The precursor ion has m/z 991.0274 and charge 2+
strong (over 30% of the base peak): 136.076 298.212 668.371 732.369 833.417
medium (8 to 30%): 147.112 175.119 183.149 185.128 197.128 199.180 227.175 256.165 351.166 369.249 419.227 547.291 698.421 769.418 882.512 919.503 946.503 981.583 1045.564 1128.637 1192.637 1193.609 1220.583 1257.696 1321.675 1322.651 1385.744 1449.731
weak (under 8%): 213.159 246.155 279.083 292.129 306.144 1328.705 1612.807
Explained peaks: 147.112 is y1; 351.166 is y3; 732.369 is y7; 833.417 is y8; 946.503 is y9; 1045.564 is y10; 1192.637 is y11; 1321.675 is y12; 1449.731 is y14; 1612.807 is y15; 227.175 is b2; 298.212 is b3; 369.249 is b4; 668.371 is y7-CH4SO; 769.418 is y8-CH4SO; 1128.637 is y11-CH4SO; 1328.705 is b13-H2O; 1385.744 is b14-H2O; 199.180 is a2; 185.128 is int(LA); 213.159 is int(VL); 256.165 is int(LAA); 292.129 is int(AYG); 306.144 is int(AAY); 419.227 is int(LAAY); 136.076 is imm Y
Sequence: LLAAYGAEFVLTPGNLGM[Oxidation]K
P(correct): 99%
Runners-up: none close
Modifications: oxidation on M18; Precursor mass error: +0.6 ppm; Bond coverage: 12 of 18; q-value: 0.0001

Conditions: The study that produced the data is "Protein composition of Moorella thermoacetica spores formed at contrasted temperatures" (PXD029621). The origin of the sample is Moorella thermoacetica ATCC 39073. Conditions of this sample: strain: ATCC 39073; material: spores; treatment: sporulation at 55 °C; medium: meat liver agar; extract: total spore protein extract. Cleaved with trypsin. Spectra were acquired by HCD fragmentation; the instrument was Exactive Plus.